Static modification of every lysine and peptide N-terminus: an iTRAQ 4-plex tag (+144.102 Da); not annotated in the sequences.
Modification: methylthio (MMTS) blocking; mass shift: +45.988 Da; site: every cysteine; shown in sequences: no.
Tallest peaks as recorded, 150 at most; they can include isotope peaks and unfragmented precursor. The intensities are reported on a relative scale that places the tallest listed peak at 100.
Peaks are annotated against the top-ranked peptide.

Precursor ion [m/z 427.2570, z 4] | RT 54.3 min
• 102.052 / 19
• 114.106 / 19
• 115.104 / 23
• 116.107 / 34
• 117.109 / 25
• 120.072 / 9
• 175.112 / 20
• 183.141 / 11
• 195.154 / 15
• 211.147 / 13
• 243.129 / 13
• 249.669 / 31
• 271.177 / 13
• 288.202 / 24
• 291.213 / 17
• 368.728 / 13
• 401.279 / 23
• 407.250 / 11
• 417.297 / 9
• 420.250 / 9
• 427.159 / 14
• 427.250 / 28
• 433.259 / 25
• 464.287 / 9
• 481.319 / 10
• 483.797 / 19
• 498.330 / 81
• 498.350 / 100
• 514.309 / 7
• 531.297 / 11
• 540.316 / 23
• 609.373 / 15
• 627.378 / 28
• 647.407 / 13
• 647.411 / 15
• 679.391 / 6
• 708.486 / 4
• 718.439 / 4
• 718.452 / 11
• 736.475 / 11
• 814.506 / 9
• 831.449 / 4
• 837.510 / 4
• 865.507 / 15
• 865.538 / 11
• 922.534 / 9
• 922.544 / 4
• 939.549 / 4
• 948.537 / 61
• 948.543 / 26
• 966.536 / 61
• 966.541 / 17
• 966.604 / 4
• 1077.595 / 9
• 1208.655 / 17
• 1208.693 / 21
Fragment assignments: 288.202 = y2, 401.279 = y3, 498.330 = y4, 249.669 = y4²⁺, 627.378 = y5, 417.297 = b1, 368.728 = b4²⁺, 865.507 = b5, 433.259 = b5²⁺, 966.541 = b6, 540.316 = b7²⁺, 1208.693 = b8, 271.177 = y2-NH3, 481.319 = y4-NH3, 609.373 = y5-H2O, 647.411 = b3-H2O, 718.452 = b4-H2O, 948.537 = b6-H2O, 114.106 = reporter, 115.104 = reporter, 116.107 = reporter, 117.109 = reporter
Suggested sequence: KFTAETLEPLLR
How sure: 99%
Modifications: only the fixed ones; Formula: C73[13C]6H132N18[15N]2O21; Calculated mass: 1705.0018 Da; Precursor mass error: -1.7 ppm; Share of listed intensity explained: 51%; Bonds covered: 8 of 11; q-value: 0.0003; Measured neutral mass: 1704.999 Da; Order not shown by the fragments: F2-A4, L11-R12

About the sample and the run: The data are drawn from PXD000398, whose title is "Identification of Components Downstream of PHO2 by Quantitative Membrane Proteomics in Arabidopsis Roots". This one is from Arabidopsis thaliana. Conditions of this sample: material: root; fraction: SCX fraction 48. Digestion of the proteins employed trypsin. Analysis was carried out on TripleTOF 5600.